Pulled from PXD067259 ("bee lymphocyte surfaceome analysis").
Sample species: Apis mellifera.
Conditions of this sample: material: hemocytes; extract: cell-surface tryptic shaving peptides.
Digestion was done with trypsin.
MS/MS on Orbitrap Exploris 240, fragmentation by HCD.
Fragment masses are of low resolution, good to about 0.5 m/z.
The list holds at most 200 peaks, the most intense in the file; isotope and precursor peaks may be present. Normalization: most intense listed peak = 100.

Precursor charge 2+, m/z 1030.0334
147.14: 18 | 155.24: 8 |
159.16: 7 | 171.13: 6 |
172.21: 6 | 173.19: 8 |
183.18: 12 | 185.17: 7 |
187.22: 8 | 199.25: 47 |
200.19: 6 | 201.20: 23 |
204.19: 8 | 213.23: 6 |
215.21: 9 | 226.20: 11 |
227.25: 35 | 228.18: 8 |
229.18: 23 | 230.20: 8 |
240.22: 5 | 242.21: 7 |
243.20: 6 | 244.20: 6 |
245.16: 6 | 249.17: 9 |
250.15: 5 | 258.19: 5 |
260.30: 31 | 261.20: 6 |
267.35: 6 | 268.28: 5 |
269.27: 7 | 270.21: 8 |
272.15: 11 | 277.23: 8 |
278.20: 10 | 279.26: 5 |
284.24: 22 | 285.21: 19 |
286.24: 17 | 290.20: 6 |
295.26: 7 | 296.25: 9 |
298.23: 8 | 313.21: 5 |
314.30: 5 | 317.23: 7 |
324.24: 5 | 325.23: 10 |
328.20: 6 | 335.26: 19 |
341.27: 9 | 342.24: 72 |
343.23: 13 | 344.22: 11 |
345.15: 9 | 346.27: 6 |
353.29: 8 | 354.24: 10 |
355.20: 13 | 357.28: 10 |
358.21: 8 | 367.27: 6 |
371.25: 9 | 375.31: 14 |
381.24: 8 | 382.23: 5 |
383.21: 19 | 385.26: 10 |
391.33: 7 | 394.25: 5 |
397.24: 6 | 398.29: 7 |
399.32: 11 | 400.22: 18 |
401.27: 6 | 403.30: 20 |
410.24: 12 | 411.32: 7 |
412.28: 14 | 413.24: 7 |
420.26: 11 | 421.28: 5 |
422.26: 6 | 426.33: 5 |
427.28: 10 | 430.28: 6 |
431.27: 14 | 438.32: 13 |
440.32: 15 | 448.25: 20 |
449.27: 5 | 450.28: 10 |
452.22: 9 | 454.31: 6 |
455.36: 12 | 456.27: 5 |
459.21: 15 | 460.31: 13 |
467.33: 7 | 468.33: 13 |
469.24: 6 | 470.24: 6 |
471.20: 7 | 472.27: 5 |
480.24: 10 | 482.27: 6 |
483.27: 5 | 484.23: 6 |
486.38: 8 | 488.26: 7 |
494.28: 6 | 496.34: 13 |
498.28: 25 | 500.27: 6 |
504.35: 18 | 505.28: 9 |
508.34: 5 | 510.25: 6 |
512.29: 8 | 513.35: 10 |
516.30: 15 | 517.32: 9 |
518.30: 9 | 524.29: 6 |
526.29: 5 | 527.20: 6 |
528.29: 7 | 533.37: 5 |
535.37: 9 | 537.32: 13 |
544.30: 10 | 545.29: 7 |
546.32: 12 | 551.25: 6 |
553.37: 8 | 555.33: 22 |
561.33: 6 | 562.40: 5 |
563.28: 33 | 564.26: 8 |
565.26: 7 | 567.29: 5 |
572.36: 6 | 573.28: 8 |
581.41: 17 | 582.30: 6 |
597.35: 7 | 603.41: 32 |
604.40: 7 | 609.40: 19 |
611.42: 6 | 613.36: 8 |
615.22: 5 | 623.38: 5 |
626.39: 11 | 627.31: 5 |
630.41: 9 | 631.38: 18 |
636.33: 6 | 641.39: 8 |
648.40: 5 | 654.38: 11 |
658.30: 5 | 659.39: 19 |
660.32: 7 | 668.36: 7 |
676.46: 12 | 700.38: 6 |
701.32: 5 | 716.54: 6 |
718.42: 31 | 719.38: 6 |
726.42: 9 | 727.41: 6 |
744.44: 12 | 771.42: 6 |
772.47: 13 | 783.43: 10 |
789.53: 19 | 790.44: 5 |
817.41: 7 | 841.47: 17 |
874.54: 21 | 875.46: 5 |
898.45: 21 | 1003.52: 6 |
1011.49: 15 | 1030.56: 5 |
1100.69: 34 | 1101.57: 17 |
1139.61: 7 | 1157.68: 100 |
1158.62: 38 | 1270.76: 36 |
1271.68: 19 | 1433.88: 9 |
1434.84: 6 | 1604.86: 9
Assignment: LIDLGNYIGPEGVDVEDIK, probability 0.99
Formula: C92H147N21O32 | Matched intensity: 33% | Source protein: UDP-glucose:glycoprotein glucosyltransferase isoform X1 (LOC412198, A0A7M7ISX2) | Precursor neutral mass: 2058.052 Da | Order not shown by the fragments: G12-V13
Peaks accounted for: 147.14 (y1); 260.30 (y2); 375.31 (y3); 504.35 (y4); 603.41 (y5); 718.42 (y6); 874.54 (y8); 1003.52 (y9); 1100.69 (y10); 1157.68 (y11); 1270.76 (y12); 1433.88 (y13); 1604.86 (y15); 227.25 (b2); 342.24 (b3); 455.36 (b4); 512.29 (b5); 626.39 (b6); 789.53 (b7); 357.28 (y3-H2O); 486.38 (y4-H2O); 1139.61 (y11-H2O); 324.24 (b3-H2O); 609.40 (b6-NH3); 771.42 (b7-H2O); 772.47 (b7-NH3); 199.25 (a2); 314.30 (a3); 604.40 (y5 iso1); 627.31 (b6 iso1); 719.38 (y6 iso1); 790.44 (b7 iso1); 875.46 (y8 iso1); 1101.57 (y10 iso1); 1158.62 (y11 iso1); 1271.68 (y12 iso1); 1434.84 (y13 iso1)